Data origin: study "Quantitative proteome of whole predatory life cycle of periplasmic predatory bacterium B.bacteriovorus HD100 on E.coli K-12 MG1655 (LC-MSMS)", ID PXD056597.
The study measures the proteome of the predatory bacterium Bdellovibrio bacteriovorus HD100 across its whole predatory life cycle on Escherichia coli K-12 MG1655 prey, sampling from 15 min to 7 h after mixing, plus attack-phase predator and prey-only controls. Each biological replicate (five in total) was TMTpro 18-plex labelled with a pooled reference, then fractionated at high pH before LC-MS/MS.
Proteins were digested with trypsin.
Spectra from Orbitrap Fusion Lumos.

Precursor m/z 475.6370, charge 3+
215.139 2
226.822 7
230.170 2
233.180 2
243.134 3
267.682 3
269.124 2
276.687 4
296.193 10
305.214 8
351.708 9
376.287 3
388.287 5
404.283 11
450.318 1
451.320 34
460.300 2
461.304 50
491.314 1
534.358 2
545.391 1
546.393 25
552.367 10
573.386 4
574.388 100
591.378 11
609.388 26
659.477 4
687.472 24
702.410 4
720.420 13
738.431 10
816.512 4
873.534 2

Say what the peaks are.
int. IE-CO at 215.14; int. IE at 243.13; y2-H2O++ at 267.68; y2++ at 276.69; y3-H2O++ at 296.19; cleaved tag at 305.21; a1+ at 376.29; b1+ at 404.28; y1+ at 451.32; b2+ at 461.30; y2-H2O+ at 534.36; a3+ at 546.39; y2+ at 552.37; b3+ at 574.39; y3-H2O+ at 591.38; y3+ at 609.39; a4+ at 659.48; b4+ at 687.47; y4-H2O+ at 720.42; y4+ at 738.43; b5+ at 816.51; b6+ at 873.53

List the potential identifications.
1) [TMTpro]-VGLIEGTK[TMTpro] (secure, 99%)

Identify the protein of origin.
Probable transcriptional regulatory protein Bd1964 (Bd1964, P62033), residues 134 to 141 (shared; other genes: 1).